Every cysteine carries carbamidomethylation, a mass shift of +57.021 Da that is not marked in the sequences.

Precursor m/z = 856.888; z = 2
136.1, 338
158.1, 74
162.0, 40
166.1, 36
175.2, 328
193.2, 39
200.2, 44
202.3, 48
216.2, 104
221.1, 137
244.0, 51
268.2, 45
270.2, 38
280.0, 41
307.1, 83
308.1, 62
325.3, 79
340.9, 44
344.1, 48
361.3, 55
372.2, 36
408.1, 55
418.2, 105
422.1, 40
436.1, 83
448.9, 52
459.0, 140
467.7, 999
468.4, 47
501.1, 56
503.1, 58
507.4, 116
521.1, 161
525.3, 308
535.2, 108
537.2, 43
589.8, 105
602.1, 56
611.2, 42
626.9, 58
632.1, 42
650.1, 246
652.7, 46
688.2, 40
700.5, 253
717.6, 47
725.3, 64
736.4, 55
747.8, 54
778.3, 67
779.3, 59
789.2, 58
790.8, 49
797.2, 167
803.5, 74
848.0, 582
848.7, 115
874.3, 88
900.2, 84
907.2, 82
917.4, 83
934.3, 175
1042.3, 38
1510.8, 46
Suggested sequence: YGSQVEDQRECVSR [almost certain, 99%]
Modifications: only the fixed ones; Elemental formula: C68H109N23O27S; Intensity explained: 59%
Fragment ions: 175.2 y1 | 361.3 y3 | 521.1 y4 | 650.1 y5 | 934.3 y7 | 467.7 y7²⁺ | 525.3 y8²⁺ | 589.8 y9²⁺ | 221.1 b2 | 436.1 b4 | 535.2 b5 | 907.2 b8 | 158.1 y1-NH3 | 244.0 y2-H2O | 344.1 y3-NH3 | 503.1 y4-H2O | 632.1 y5-H2O | 789.2 y6-NH3 | 917.4 y7-NH3 | 418.2 b4-H2O | 193.2 a2 | 280.0 a3 | 408.1 a4 | 848.0 parent-H2O²⁺ | 848.7 parent-NH3²⁺

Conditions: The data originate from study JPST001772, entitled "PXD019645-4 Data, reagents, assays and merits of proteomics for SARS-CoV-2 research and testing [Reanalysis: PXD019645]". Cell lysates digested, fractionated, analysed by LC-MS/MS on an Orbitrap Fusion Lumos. Proteolysis: trypsin. What were the spectra measured on? Orbitrap Fusion Lumos. Fragments were measured at unit resolution, so match them within 0.5 m/z.